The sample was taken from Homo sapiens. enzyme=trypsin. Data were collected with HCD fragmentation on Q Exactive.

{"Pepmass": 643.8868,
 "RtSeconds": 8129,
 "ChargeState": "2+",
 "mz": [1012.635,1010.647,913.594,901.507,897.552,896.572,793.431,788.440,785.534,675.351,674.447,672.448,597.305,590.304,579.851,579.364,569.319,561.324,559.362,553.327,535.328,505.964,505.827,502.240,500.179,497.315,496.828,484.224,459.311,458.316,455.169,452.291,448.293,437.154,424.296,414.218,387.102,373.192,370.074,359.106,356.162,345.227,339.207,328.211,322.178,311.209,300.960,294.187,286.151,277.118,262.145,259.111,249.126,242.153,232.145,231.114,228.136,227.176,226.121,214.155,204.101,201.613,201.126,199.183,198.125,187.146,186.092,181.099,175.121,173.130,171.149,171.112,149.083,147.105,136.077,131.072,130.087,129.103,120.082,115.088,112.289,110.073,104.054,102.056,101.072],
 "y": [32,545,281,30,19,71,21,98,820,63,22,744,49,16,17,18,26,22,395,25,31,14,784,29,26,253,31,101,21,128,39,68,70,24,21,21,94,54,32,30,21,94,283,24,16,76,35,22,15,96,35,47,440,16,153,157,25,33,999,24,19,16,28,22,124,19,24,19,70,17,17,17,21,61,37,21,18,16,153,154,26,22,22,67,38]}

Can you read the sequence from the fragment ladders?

The precursor ion at m/z 643.8868 carries charge 2+, so its neutral mass is 1285.759 Da.

With water plus a proton (19.018) as the starting point, the y ladder from the C-terminus reads:
y1 175.121: +156.103 = R
y2 232.145: +57.024 = G
y3 345.227: +113.082 = L/I
y4 458.316: +113.089 = L/I
y5 559.362: +101.046 = T
y6 672.448: +113.086 = L/I
y7 785.534: +113.086 = L/I
y8 913.594: +128.060 = Q
y9 1010.647: +97.053 = P
The gap from the last y ion to the whole peptide (MH+) is 276.12, which corresponds to tentatively E + F, order unknown

For the b series, read from the N-terminus and start from a proton (1.007):
b2 277.118: +276.111 = tentatively E + F, order unknown
b4 502.240: +225.122 = tentatively P + Q, order unknown

Together the steps give [276.111 Da]PQLLTLLGR, with each open stretch written as its mass. Read L as L or I.

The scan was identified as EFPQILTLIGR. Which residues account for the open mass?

EF accounts for the 276.111 gap (calc. 276.111).
Calculated mass 1285.739 Da; observed 1285.759 Da.

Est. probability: 99%
Assigned peaks: {"imm Q": 101.072, "a1": 102.056, "imm F": 120.082, "y1": 175.121, "int PQ-CO": 198.125, "int IL-CO": 199.183, "int QI-CO": 214.155, "int PQ": 226.121, "int IL": 227.176, "y2": 232.145, "int QI": 242.153, "a2": 249.126, "b2-H2O": 259.111, "b2": 277.118, "y6-NH3²⁺": 328.211, "int PQI": 339.207, "y3": 345.227, "b3-H2O": 356.162, "int FPQ": 373.192, "y8-H2O²⁺": 448.293, "int PQIL": 452.291, "y4": 458.316, "b4-H2O": 484.224, "y9-H2O²⁺": 496.828, "y9-NH3²⁺": 497.315, "b4": 502.240, "y9²⁺": 505.827, "y5": 559.362, "y10²⁺": 579.364, "b5-H2O": 597.305, "y6": 672.448, "y7": 785.534, "y8-NH3": 896.572, "y8": 913.594, "y9": 1010.647}